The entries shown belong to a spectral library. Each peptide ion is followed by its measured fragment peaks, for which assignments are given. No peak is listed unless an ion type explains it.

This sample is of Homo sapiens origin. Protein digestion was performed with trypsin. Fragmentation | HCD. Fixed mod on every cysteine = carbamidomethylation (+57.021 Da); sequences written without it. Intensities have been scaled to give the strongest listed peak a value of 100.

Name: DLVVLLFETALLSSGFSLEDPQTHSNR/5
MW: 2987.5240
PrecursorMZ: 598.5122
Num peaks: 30
213.160 7 int. LV
215.139 13 int. LE-CO
226.119 9 int. PQ
227.176 6 int. LL
229.119 30 b2
243.135 13 int. LE
289.163 6 y2
328.186 22 b3
358.162 9 int. LED
376.193 18 y3
411.204 13 y7-H2O++
420.210 100 y7++
427.258 12 b4
477.724 44 y8++
513.255 22 y4
533.236 17 y9-H2O++
540.340 9 b5
542.244 26 y9++
590.268 7 y10-NH3++
614.301 29 y5
642.304 23 y11++
742.358 11 y6
744.357 6 y13++
821.398 6 y7-H2O
822.385 11 y7-NH3
831.378 10 y15++
839.413 84 y7
887.929 6 y16++
954.438 30 y8
1083.469 15 y9
Estimated probability: 99%

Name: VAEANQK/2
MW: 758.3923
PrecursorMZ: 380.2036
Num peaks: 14
72.082 100 Imm-V
84.045 15 Imm-E-H2O
84.082 85 Imm-K-NH3
101.072 5 Imm-Q
102.056 7 Imm-E
129.103 45 y1-H2O
130.087 18 y1-NH3
143.118 36 a2
147.113 48 y1
171.113 19 b2
371.206 15 y3-H2O
460.253 12 y4
589.294 14 y5
660.331 16 y6
Estimated probability: 95%